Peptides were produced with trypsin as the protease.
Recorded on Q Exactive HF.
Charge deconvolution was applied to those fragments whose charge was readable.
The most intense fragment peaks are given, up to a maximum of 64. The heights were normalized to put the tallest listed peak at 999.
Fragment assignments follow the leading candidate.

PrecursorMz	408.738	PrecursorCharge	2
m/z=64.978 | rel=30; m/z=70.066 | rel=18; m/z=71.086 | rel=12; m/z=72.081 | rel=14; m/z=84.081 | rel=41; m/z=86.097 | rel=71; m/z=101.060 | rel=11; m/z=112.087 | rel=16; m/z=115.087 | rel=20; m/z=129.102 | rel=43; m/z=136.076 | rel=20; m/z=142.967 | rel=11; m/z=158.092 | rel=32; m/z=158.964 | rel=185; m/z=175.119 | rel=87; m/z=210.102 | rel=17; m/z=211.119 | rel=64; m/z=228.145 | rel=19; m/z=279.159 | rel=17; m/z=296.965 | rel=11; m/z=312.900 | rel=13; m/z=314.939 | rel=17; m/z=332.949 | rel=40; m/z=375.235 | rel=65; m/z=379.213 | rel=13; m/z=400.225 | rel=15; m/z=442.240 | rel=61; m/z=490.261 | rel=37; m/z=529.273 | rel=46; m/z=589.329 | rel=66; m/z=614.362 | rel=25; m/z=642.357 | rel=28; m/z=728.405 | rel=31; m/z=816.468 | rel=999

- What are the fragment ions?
  175.12: y1, 375.24: y3, 490.26: y4, 589.33: y5, 228.15: b2, 442.24: b4, 529.27: b5, 642.36: b6, 158.09: y1-NH3, 728.41: y6-NH3, 211.12: b2-NH3, 614.36: a6, 400.23: prec-NH3^2, 816.47: prec, 72.08: imm. V, 86.10: imm. L/I, 112.09: imm. R-NH3

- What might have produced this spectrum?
  ARVDSLR
Estimated probability: 0.99

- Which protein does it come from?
  Potassium-transporting ATPase ATP-binding subunit (kdpB, A0A060HPD2), residues 102 to 108.